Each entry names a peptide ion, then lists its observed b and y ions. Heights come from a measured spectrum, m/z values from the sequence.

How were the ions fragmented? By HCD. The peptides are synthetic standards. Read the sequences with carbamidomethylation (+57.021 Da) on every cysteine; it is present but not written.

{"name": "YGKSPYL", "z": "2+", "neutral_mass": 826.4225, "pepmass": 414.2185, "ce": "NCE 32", "mz_array": [132.102, 218.613, 221.092, 267.140, 295.165, 349.187, 392.218, 436.219, 479.250, 533.272, 607.345, 664.366, 696.335], "intensity_array": [100, 1, 9, 12, 39, 22, 93, 67, 35, 51, 8, 45, 23], "assignment": ["y1", "b4++", "b2", "b5++", "y2", "b3", "y3", "b4", "y4", "b5", "y5", "y6", "b6"]}

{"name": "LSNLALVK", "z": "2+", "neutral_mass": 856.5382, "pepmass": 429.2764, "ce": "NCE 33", "mz_array": [147.113, 201.123, 246.181, 315.166, 359.265, 428.250, 430.302, 499.287, 543.386, 657.429, 744.461], "intensity_array": [38, 24, 30, 29, 28, 3, 36, 27, 19, 50, 100], "assignment": ["y1", "b2", "y2", "b3", "y3", "b4", "y4", "b5", "y5", "y6", "y7"]}

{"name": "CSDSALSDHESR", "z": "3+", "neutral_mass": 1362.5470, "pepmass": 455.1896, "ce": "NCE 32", "mz_array": [175.119, 248.070, 262.151, 264.630, 322.143, 363.097, 365.659, 391.194, 422.201, 450.129, 457.720, 501.236, 521.166, 528.253, 558.749, 602.265, 643.279, 730.311, 843.396, 914.433, 1001.465], "intensity_array": [13, 13, 27, 22, 10, 7, 40, 22, 51, 2, 30, 42, 2, 50, 26, 18, 29, 100, 34, 10, 6], "assignment": ["y1", "b2", "y2", "y4++", "y5++", "b3", "y6++", "y3", "y7++", "b4", "y8++", "y9++", "b5", "y4", "y10++", "y11++", "y5", "y6", "y7", "y8", "y9"]}

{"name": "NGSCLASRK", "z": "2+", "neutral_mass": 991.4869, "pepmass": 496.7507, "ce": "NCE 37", "mz_array": [147.113, 172.072, 259.104, 303.214, 367.703, 390.246, 419.134, 439.729, 461.283, 574.367, 734.398, 821.430, 878.451], "intensity_array": [22, 43, 14, 6, 19, 26, 3, 20, 100, 69, 64, 32, 19], "assignment": ["y1", "b2", "b3", "y2", "y6++", "y3", "b4", "y8++", "y4", "y5", "y6", "y7", "y8"]}

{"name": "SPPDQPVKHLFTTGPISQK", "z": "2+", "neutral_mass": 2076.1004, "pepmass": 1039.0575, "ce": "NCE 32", "mz_array": [185.092, 362.203, 397.172, 525.230, 572.340, 629.362, 721.352, 730.409, 776.946, 831.457, 840.975, 858.459, 901.975, 947.015, 966.005, 978.525, 995.541, 1091.609, 1099.589, 1228.668, 1246.658, 1356.763, 1552.885], "intensity_array": [50, 90, 10, 90, 40, 60, 30, 40, 10, 50, 30, 30, 30, 70, 50, 50, 100, 30, 30, 70, 30, 10, 40], "assignment": ["b2", "y3", "b4", "b5", "y5", "y6", "b7", "y7", "y14++", "y8", "y15++", "b16++", "b17++", "y17++", "b18++", "y9", "y18++", "y10", "b10", "y11", "b11", "y12", "y14"]}

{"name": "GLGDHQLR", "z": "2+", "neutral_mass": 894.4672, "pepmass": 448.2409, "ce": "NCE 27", "mz_array": [171.113, 175.119, 228.134, 277.164, 288.203, 334.677, 343.161, 363.188, 416.262, 419.730, 480.220, 553.320, 608.279, 668.347, 721.363, 725.369], "intensity_array": [29, 15, 7, 34, 12, 14, 5, 100, 24, 36, 8, 44, 5, 13, 5, 100], "assignment": ["b2", "y1", "b3", "y4++", "y2", "y5++", "b4", "y6++", "y3", "y7++", "b5", "y4", "b6", "y5", "b7", "y6"]}

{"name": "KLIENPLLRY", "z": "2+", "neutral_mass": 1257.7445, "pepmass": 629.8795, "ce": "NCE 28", "mz_array": [182.081, 242.186, 338.182, 355.270, 451.266, 484.313, 539.343, 564.350, 565.832, 598.356, 661.403, 695.409, 775.446, 808.493, 904.489, 921.577, 1017.573, 1130.657], "intensity_array": [5, 18, 9, 20, 5, 13, 15, 2, 2, 7, 60, 2, 49, 4, 63, 3, 100, 56], "assignment": ["y1", "b2", "y2", "b3", "y3", "b4", "b9++", "y4", "y9++", "b5", "y5", "b6", "y6", "b7", "y7", "b8", "y8", "y9"]}

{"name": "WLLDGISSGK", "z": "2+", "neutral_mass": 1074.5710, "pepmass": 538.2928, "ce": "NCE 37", "mz_array": [147.113, 204.134, 291.166, 300.171, 378.198, 413.255, 491.282, 548.304, 663.331, 776.415, 889.499], "intensity_array": [9, 22, 42, 32, 95, 3, 10, 61, 61, 100, 29], "assignment": ["y1", "y2", "y3", "b2", "y4", "b3", "y5", "y6", "y7", "y8", "y9"]}

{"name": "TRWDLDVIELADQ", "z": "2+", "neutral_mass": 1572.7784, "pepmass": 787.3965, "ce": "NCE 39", "mz_array": [147.076, 258.156, 262.103, 333.140, 394.190, 443.725, 444.235, 446.225, 559.262, 672.346, 787.373, 886.442, 999.526, 1128.568, 1241.652, 1312.690, 1427.717], "intensity_array": [60, 8, 48, 7, 3, 4, 3, 2, 28, 6, 100, 56, 20, 54, 8, 3, 5], "assignment": ["y1", "b2", "y2", "y3", "b6++", "b7++", "b3", "y4", "b4", "b5", "b6", "b7", "b8", "b9", "b10", "b11", "b12"]}

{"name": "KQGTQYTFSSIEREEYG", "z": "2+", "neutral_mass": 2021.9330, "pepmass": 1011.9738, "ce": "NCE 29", "mz_array": [257.161, 314.182, 543.289, 653.289, 706.352, 763.884, 782.332, 807.400, 828.405, 892.926, 895.416, 947.926, 954.468, 974.458, 982.448, 1041.500, 1069.480, 1216.548, 1317.596, 1480.659], "intensity_array": [38, 25, 25, 50, 38, 12, 38, 25, 25, 100, 25, 38, 38, 75, 38, 12, 75, 88, 63, 38], "assignment": ["b2", "b3", "b5", "y5", "b6", "b13++", "y6", "b7", "b14++", "b15++", "y7", "y16++", "b8", "b16++", "y8", "b9", "y9", "y10", "y11", "y12"]}

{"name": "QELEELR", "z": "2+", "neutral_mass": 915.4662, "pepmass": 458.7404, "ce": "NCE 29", "mz_array": [175.119, 258.108, 288.203, 330.190, 417.246, 546.288, 659.372, 788.415], "intensity_array": [36, 11, 86, 12, 66, 99, 100, 16], "assignment": ["y1", "b2", "y2", "y5++", "y3", "y4", "y5", "y6"]}